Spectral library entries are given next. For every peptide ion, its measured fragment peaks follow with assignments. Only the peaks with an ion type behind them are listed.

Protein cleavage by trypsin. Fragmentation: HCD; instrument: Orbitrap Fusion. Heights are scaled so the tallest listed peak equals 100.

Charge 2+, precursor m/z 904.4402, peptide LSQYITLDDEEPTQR
BEGIN PEAKS
175.118 [31] y1
201.123 [20] b2
311.171 [29] b3-H2O
329.181 [30] b3
379.161 [19] internal SQY
464.249 [18] a4
492.245 [37] b4
501.277 [48] y4
759.363 [24] y6
874.390 [26] y7
989.416 [46] y8
1102.500 [34] y9
1203.547 [100] y10
1316.630 [39] y11
1479.695 [23] y12
END PEAKS
Confidence: 99%